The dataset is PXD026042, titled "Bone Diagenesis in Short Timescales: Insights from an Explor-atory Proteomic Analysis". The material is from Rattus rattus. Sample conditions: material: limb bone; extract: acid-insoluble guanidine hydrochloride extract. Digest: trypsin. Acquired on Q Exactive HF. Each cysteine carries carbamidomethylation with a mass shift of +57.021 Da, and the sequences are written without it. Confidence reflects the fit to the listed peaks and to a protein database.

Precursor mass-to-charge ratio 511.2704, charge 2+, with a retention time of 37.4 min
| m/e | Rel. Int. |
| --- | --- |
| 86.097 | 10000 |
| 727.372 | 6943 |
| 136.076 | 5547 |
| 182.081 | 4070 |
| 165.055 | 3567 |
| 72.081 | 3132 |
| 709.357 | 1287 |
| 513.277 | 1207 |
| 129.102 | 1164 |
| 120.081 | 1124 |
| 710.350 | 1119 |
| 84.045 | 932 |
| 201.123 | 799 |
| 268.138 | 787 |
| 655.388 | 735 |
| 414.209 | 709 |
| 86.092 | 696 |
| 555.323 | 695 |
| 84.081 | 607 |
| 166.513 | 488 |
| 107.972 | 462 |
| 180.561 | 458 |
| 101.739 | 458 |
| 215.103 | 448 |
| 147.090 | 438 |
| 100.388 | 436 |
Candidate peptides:
- QREVVDLY [secure, 98%]
PTMs: none | Chemical formula: C45H72N12O15 | Mass error: +2.2 ppm | Share of listed intensity explained: 75% | Backbone bonds with an ion: 4 of 7 | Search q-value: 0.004 | Observed mass: 1020.526 Da | Stretches of unproven order: Q1-E3, V5-D6
Assigned peaks:
m/z 72.081: immonium V
m/z 84.045: immonium E-H2O
m/z 86.097: immonium L/I
m/z 136.076: immonium Y
m/z 182.081: y1
m/z 215.103: int(VD)
m/z 268.138: b2-NH3
m/z 414.209: b3
m/z 513.277: b4
m/z 709.357: b6-H2O
m/z 710.350: b6-NH3
m/z 727.372: b6